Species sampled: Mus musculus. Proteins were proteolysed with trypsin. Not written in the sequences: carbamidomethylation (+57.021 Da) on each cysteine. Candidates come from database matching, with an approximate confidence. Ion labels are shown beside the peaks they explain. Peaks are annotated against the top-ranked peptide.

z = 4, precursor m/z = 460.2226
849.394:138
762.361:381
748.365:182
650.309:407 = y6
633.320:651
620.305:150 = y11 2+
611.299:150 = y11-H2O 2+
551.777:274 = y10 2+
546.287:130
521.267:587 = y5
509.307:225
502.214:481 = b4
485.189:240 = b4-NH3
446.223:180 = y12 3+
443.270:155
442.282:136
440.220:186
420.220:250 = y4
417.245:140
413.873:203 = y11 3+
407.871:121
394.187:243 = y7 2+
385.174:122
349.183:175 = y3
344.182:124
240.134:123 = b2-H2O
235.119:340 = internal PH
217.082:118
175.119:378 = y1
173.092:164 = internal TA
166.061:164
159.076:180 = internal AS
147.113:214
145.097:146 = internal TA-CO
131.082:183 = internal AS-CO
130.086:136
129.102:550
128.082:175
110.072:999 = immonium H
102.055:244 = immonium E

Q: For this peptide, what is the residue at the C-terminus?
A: R (arginine).

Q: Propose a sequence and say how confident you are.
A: KEEDPHTTLHETASSR
Probability correct: 0.99

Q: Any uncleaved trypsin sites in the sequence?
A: The peptide has 1, after K1.

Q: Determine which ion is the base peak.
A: m/z 110.072 is labelled immonium H, which refers to the immonium ion of histidine.

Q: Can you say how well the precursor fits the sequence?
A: The mass error is +0.6 ppm, as the calculated m/z is 460.2223.

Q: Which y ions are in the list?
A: y1, y3, y4, y5, y6, y7, y10, y11 and y12.